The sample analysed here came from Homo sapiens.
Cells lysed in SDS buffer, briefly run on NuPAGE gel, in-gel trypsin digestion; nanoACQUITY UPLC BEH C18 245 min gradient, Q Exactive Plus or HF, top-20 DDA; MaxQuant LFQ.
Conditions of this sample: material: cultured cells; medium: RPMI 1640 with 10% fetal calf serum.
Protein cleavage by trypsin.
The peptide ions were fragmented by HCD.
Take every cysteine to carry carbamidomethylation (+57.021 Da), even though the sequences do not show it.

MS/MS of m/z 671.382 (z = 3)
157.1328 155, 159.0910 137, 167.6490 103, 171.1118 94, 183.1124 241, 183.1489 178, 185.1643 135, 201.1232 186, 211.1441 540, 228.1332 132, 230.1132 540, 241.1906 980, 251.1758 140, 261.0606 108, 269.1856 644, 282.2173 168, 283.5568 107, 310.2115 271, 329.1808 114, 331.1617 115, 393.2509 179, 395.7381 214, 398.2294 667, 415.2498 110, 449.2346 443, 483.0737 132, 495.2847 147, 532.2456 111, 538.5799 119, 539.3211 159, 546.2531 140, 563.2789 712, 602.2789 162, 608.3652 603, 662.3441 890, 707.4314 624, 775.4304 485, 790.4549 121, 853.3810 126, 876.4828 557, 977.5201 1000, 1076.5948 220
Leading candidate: (+42.01)-LLEPLVTQVTTLVNTSNK
Certainty: high
Monoisotopic mass: 2011.1201 Da; Matched intensity: 82%; Source protein: Catenin alpha-2 (CTNNA2, P26232); Location: 27-44; Neutral mass: 2011.124 Da
Peak labels:
* 449.2346 = y4
* 563.2789 = y5
* 662.3441 = y6
* 775.4304 = y7
* 876.4828 = y8
* 977.5201 = y9
* 1076.5948 = y10
* 269.1856 = b2
* 398.2294 = b3
* 495.2847 = b4
* 608.3652 = b5
* 707.4314 = b6
* 331.1617 = y3-NH3
* 546.2531 = y5-NH3
* 251.1758 = b2-H2O
* 241.1906 = a2
* 183.1124 = internal-VT-H2O
* 183.1489 = internal-PL-CO
* 201.1232 = internal-VT
* 211.1441 = internal-PL
* 228.1332 = internal-QV
* 230.1132 = internal-TQ
* 310.2115 = internal-PLV
* 329.1808 = internal-VTQ
* 539.3211 = internal-PLVTQ